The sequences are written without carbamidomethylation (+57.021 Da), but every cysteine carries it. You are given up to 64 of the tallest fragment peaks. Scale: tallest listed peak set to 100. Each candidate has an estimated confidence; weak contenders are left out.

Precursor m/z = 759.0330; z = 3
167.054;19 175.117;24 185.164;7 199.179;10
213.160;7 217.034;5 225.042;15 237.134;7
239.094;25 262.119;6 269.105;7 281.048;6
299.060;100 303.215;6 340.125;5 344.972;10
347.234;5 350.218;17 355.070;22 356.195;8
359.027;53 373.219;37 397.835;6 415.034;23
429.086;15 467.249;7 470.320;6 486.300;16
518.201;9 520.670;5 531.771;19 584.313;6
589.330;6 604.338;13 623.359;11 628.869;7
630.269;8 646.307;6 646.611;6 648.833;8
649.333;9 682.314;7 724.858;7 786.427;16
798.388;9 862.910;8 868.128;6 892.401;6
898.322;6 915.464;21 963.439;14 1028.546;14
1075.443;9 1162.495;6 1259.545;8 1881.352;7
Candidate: LVHSDAGPSDMHLEYHIPTR (prob. 0.99)
Theoretical neutral mass: 2274.0852 Da
Precursor mass error: -3.5 ppm
Matched intensity: 30%
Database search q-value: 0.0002
Measured neutral mass: 2274.077 Da
Matched peaks: 373.219 y3, 175.117 y1, 915.464 y7, 350.218 b3, 786.427 y6, 486.300 y4, 1028.546 y8, 963.439 y17²⁺, 623.359 y5, 649.333 y10²⁺ iso1, 798.388 y13²⁺, 356.195 y3-NH3, 648.833 y10²⁺, 185.164 a2, 213.160 b2, 340.125 internal HSD

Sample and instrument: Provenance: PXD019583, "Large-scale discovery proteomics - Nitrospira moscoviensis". The sample comes from Nitrospira moscoviensis. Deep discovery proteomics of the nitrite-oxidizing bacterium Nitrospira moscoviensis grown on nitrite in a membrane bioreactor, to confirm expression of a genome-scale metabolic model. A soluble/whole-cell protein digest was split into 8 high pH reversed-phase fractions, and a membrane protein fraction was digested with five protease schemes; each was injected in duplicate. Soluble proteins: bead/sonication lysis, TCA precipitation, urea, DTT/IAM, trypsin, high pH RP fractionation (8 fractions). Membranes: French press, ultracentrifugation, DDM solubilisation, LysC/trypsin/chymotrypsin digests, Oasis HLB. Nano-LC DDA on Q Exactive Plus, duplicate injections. Recorded for this sample: run type: fraction series; strain: M-1; genome: NZ_CP011801.1; material: cells; medium: NOB mineral salts medium with nitrite; setting: membrane bioreactor, steady state; extract: soluble protein fraction, high pH reversed-phase fractionated; fraction: high pH fraction 5. The protease used was trypsin.